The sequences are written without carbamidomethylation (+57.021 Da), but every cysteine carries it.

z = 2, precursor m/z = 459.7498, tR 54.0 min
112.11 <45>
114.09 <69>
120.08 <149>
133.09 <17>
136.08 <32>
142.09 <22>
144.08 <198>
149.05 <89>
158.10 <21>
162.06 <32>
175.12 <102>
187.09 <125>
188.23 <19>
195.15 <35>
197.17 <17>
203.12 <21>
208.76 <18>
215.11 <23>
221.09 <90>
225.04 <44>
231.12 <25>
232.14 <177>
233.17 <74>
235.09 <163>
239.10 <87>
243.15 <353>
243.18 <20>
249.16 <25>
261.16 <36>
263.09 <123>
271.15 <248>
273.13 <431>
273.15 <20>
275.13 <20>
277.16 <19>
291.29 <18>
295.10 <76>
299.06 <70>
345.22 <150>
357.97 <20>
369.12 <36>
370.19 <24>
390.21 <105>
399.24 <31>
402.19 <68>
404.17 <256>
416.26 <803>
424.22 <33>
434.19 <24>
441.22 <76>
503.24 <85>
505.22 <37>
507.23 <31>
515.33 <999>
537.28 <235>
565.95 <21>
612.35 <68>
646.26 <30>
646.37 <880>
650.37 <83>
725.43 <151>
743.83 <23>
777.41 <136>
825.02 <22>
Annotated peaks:
- y1, 175.12
- y2, 232.14
- y3, 345.22
- y4, 416.26
- y5, 515.33
- y6, 646.37
- y7, 777.41
- b1, 142.09
- b2, 273.13
- b3, 404.17
- b4, 503.24
- y2-NH3, 215.11
- y4-NH3, 399.24
- a1, 114.09
- internal-MV-CO, 203.12
- internal-MV, 231.12
- internal-MM-CO, 235.09
- internal-MM, 263.09
Hits: {"(ac)-VMMVALGR": "99%"}
Modified residues: acetylation on the N-terminus
Calculated monoisotopic mass: 917.4827 Da
Precursor error: +2.6 ppm
Backbone bonds with an ion: 7 of 7
Taxon: Homo sapiens
Residues whose order the peaks leave open: none

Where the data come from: The origin of the sample is Homo sapiens. Protease used: trypsin. Fragment ions were generated by HCD.